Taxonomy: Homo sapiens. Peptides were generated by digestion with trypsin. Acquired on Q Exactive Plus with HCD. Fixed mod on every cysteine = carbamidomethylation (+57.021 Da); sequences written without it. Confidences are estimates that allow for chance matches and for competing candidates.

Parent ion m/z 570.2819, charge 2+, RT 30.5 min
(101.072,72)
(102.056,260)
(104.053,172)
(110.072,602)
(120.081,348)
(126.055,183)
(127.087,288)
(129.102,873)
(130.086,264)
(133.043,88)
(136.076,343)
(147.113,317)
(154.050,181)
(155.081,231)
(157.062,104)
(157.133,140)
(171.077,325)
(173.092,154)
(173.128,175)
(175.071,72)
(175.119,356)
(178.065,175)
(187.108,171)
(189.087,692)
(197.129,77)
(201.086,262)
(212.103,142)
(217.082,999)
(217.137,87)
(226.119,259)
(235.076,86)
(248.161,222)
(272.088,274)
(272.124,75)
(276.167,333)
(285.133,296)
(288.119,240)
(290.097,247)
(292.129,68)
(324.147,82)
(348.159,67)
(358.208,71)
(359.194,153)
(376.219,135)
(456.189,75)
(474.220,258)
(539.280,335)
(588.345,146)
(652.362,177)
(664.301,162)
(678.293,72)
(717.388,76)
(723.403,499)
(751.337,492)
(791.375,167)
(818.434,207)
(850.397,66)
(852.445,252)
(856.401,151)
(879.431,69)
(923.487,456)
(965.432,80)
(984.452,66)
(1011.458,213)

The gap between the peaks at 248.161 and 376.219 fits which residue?
Measured gap 128.058 versus residue mass 128.059: a match to glutamine (Q).

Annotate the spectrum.
y1 +K = 147.113, y2 +T = 248.161, y3 +Q = 376.219, y4 +Y = 539.280, y5 +L = 652.362, y6 +A = 723.403, y7 +E = 852.445, y8 +A = 923.487, b2 +SE = 217.082, b3 +A = 288.119, y1-H2O = 129.102, y1-NH3 = 130.086, y3-H2O = 358.208, y3-NH3 = 359.194, a2 = 189.087, internal AEA = 272.124, immonium Q = 101.072, immonium E = 102.056, immonium Y = 136.076

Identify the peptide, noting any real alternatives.
SEAEALYQTK
Chance of being right: 0.99

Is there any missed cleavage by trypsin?
No, none.